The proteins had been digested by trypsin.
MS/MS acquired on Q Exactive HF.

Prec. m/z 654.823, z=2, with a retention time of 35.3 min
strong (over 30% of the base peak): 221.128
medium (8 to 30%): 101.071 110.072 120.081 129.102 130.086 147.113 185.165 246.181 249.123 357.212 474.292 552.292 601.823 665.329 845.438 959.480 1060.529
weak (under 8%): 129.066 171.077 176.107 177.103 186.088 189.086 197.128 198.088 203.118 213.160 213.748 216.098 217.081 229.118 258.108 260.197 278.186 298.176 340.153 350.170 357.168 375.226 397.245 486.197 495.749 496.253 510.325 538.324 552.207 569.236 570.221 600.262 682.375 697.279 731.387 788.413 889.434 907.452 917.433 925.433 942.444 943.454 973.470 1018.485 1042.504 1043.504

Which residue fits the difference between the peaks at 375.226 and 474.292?
Difference 99.066, in line with valine (V) (residue mass 99.068).

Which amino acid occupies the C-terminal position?
K, lysine.

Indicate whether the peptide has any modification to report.
No.

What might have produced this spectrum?
TFTNGGQEVEVK, 99%

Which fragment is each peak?
imm(Q) (101.071), imm(F) (120.081), y1-H2O (129.102), y1-NH3 (130.086), y1 (147.113), internal GQ (186.088), internal TN-H2O (198.088), internal TN (216.098), a2 (221.128), internal EV (229.118), y2 (246.181), b2 (249.123), internal QE (258.108), b3 (350.170), y3-H2O (357.212), y3 (375.226), y4 (474.292), y6 (731.387), y7 (788.413), y8 (845.438), y9-NH3 (942.444), y9 (959.480), y10-H2O (1042.504), y10-NH3 (1043.504), y10 (1060.529)

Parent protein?
Uncharacterized protein (DPMN_144867, A0A9D4F405), residues 90 to 101.

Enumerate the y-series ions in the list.
y1, y2, y3, y4, y6, y7, y8, y9 and y10.